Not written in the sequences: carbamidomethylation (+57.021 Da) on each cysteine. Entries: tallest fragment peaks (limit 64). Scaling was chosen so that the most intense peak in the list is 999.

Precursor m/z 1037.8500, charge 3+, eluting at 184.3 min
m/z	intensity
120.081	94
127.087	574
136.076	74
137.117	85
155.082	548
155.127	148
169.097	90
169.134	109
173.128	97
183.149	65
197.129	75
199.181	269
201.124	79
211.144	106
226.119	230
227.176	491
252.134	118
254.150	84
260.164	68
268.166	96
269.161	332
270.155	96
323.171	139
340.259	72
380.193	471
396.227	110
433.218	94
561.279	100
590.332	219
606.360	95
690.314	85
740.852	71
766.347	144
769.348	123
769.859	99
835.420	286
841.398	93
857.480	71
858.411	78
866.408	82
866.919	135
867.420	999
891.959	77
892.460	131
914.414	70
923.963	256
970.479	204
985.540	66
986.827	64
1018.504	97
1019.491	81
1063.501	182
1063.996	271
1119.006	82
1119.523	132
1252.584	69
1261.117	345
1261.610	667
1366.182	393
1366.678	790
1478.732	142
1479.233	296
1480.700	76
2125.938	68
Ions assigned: y8 = 914.41, y19^2 = 1063.50, y23^2 = 1261.12, y25^2 +PL = 1366.18, y27^2 +PQ = 1478.73, y28^3 +P = 1018.50, b2 +GP = 155.08, b3 +P = 252.13, b4 +Q = 380.19, b6 +PL = 590.33, b9 +PAV = 857.48, b10 +Q = 985.54, y20-NH3^2 = 1119.01, y23-NH3^2 = 1252.58, a2 = 127.09, internal-PAV = 268.17, internal-PPQ = 323.17, internal-PAVQ = 396.23, internal-PLPAVQ = 606.36, imm F = 120.08, imm Y = 136.08, y19^2+i = 1064.00, y23^2+i = 1261.61, y25^2+i = 1366.68, y27^2+i = 1479.23
Peptide matches:
* GPPQPLPAVQPSGPINMEETRPEGSYFSK with an M+1 precursor, probable, 90%
Modified residues: none; Theoretical neutral mass: 3109.5179 Da; Protein's organism: Homo sapiens; Measured neutral mass: 3110.528 Da (M+1 peak)

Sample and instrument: The biological source of the sample is Homo sapiens. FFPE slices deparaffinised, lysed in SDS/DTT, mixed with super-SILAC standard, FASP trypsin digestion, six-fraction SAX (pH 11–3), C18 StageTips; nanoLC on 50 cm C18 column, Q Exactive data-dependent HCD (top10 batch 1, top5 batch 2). The sample: material: formalin-fixed paraffin-embedded tumor tissue; clinical group: diffuse large B-cell lymphoma; mixed: patient tumor and super-SILAC cell line standard; extract: tryptic peptides, strong anion exchange fractionation. Digest: trypsin. MS/MS fragmentation: HCD.